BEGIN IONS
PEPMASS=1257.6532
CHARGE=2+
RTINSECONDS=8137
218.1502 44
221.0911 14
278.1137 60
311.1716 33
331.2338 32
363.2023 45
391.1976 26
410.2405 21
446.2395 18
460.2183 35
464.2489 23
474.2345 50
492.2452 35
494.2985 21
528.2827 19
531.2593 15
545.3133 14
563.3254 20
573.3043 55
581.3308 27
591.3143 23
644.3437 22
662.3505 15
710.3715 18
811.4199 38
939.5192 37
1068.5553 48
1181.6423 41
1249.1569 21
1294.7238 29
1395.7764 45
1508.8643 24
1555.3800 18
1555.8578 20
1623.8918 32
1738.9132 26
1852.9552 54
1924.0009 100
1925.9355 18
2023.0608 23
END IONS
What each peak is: 218.15 [y2] | 331.23 [y3] | 494.30 [y4] | 581.33 [y5] | 710.37 [y6] | 811.42 [y7] | 939.52 [y8] | 1068.56 [y9] | 1181.64 [y10] | 1294.72 [y11] | 1395.78 [y12] | 1508.86 [y13] | 1623.89 [y14] | 1738.91 [y15] | 1852.96 [y16] | 1924.00 [y17] | 2023.06 [y18] | 221.09 [b2] | 278.11 [b3] | 391.20 [b4] | 492.25 [b5] | 591.31 [b6] | 662.35 [b7] | 474.23 [b5-18] | 573.30 [b6-18] | 644.34 [b7-18] | 363.20 [a4] | 464.25 [a5]
Leading candidate: YGGLTVANDDLTLLEKTESYIAK (confident, 99%)
Mods: none
Calculated monoisotopic mass: 2513.2901 Da
Precursor mass error: +0.7 ppm
Share of listed intensity explained: 80%
Bond coverage: 20 of 22
Protein match: Uncharacterized protein (LtaPh_3032500, A0A640KPI4)
Species: Leishmania tarentolae
Measured neutral mass: 2513.292 Da
Order not shown by the fragments: Y1-G2, A22-K23

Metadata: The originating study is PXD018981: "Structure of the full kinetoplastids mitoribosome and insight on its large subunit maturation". The study's record names Leishmania tarentolae and Trypanosoma cruzi cruzi. Proteins were digested with trypsin. Mass spectrometer Q Exactive, fragmentation HCD.